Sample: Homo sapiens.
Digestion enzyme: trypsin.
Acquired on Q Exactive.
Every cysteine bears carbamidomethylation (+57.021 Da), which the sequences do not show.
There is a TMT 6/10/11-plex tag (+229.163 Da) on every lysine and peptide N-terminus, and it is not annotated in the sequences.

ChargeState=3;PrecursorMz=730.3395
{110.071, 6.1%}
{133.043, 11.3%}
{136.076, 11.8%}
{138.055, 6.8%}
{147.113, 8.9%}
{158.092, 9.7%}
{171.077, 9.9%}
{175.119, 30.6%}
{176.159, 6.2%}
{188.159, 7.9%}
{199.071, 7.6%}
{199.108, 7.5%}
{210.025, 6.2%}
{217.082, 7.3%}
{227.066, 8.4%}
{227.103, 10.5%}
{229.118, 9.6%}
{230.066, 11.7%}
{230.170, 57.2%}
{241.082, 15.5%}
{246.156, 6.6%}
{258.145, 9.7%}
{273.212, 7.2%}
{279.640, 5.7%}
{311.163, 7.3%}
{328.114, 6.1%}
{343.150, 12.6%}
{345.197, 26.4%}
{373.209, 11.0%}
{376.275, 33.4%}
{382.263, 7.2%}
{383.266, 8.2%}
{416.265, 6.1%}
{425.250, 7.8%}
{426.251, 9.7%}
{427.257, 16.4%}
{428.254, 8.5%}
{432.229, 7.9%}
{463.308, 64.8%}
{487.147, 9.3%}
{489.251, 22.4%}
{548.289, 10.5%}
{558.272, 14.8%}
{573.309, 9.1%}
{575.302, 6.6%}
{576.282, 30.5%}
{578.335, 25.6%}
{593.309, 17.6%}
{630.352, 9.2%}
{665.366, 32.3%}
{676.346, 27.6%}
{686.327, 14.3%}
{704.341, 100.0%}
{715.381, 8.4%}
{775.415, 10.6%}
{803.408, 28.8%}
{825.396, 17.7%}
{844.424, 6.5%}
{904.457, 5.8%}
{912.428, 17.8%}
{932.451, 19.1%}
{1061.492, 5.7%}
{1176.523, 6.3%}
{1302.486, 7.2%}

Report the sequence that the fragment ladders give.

The precursor at m/z 730.3395, charge 3+, has a neutral mass of 2187.997 Da.

y ladder, starting at 19.018 for water plus a proton, read from the C-terminus:
y1 376.275: +357.257 = K(+229.16)
y2 463.308: +87.033 = S
y3 578.335: +115.027 = D
y4 665.366: +87.031 = S
y5 825.396: +160.030 = C(+57.02)
y6 912.428: +87.032 = S
The gap from the last y ion to the whole peptide (MH+) is 1276.58, which corresponds to a gap that this step does not resolve

From the N-terminus, the b series, with one proton (1.007) as its origin:
b1 345.197: +344.190 = D with the terminal +229.16
b2 432.229: +87.032 = S
b3 489.251: +57.022 = G
b4 576.282: +87.031 = S
b5 704.341: +128.059 = Q
b6 803.408: +99.067 = V
b7 932.451: +129.043 = E
b8 1061.492: +129.041 = E
b9 1176.523: +115.031 = D

Joining the ladders at b 1176.523 and y 912.428: 101.06 = T

The matching sequence is DSGSQVEEDTSCSDSK, which has a calculated mass of 2187.984 Da.

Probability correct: 90%
Marked peaks: 133.043 imm C(cam), 199.071 int(DT-H2O), 217.082 int(DT), 229.118 int(VE), 230.170 intact tag, 345.197 b1, 376.275 y1, 432.229 b2, 463.308 y2, 489.251 b3, 548.289 a4, 558.272 b4-H2O, 576.282 b4, 578.335 y3, 665.366 y4, 676.346 a5, 686.327 b5-H2O, 704.341 b5, 775.415 a6, 803.408 b6, 825.396 y5, 904.457 a7, 912.428 y6, 932.451 b7, 1061.492 b8, 1176.523 b9